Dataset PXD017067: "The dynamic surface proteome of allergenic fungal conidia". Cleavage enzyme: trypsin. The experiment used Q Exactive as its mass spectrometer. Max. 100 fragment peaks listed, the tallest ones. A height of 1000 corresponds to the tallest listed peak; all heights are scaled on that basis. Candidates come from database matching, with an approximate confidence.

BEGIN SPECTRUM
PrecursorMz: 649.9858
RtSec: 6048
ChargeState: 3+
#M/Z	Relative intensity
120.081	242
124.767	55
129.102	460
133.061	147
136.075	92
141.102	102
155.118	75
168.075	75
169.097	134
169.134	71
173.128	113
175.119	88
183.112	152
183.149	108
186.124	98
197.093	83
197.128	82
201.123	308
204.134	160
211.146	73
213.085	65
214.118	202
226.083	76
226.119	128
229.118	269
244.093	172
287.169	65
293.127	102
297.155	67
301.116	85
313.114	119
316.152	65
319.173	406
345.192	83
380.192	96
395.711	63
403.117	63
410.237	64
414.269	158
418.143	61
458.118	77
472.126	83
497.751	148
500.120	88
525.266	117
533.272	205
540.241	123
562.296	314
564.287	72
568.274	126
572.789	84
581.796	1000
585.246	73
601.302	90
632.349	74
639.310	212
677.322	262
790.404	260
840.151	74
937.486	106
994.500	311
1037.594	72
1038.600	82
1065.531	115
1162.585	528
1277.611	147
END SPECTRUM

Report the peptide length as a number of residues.
Residue count: 19.

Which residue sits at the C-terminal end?
Arginine, i.e. R.

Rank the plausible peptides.
1) LDQGGSIDPAGFLDKDGSR: 0.99

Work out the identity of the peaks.
175.119 = y(1), 319.173 = y(3), 562.296 = y(5), 677.322 = y(6), 790.404 = y(7), 395.711 = y(7)²⁺, 937.486 = y(8), 994.500 = y(9), 497.751 = y(9)²⁺, 1065.531 = y(10), 533.272 = y(10)²⁺, 1162.585 = y(11), 581.796 = y(11)²⁺, 1277.611 = y(12), 639.310 = y(12)²⁺, 229.118 = b(2), 572.789 = y(11)-H2O²⁺, 540.241 = b(6)-H2O, 201.123 = a(2), 141.102 = PA-CO internal, 169.097 = PA internal, 213.085 = DP internal, 226.119 = PAG internal, 244.093 = DQ internal, 301.116 = DQG internal, 316.152 = SID internal, 601.302 = PAGFLD internal, 120.081 = immonium F

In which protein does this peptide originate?
Endo-arabinase, putative (AFUA_2G14750, Q4X046, Aspergillus fumigatus), residues 149 to 167.

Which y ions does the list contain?
y1, y3, y5, y6, y7, y8, y9, y10, y11 and y12.

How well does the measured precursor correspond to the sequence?
Error +1.1 ppm vs. calculated m/z 649.9851.

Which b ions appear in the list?
b2.